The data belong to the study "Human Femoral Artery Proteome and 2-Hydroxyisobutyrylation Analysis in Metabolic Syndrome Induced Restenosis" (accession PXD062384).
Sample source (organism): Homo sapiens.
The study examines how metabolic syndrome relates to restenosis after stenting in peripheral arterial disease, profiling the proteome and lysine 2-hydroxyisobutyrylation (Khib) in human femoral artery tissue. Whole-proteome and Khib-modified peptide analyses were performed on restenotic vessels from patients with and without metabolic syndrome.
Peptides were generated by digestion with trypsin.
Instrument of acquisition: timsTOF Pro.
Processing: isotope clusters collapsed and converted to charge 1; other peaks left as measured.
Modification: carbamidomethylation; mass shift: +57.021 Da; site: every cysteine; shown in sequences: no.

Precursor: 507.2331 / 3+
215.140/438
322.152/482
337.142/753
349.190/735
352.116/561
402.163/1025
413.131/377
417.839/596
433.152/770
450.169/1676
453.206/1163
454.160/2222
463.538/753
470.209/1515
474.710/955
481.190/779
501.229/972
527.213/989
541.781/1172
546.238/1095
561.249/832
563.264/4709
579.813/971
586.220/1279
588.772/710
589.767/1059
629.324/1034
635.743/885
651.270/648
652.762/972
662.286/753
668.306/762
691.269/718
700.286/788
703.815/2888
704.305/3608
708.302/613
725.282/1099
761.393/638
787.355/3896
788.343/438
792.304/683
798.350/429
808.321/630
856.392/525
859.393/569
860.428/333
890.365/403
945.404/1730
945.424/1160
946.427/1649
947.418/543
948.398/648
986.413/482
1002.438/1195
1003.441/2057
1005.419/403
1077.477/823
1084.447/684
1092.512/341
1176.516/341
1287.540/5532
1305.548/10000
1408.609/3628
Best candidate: LTESSGSASHIDCR
Confidence: 99%
Mass error: +2.8 ppm
Backbone bonds with an ion: 9 of 13
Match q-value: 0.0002
Organism: Homo sapiens
Neutral mass: 1518.677 Da
Marked peaks: 215.140 -> b2 | 433.152 -> y3-NH3 | 450.169 -> y3 | 470.209 -> b10-H2O(2+) | 501.229 -> p-H2O(3+) | 546.238 -> y4-NH3 | 563.264 -> y4 | 662.286 -> b7 | 703.815 -> y13(2+) | 787.355 -> y6 | 945.424 -> y8 | 1002.438 -> y9 | 1176.516 -> y11 | 1287.540 -> y12-H2O | 1305.548 -> y12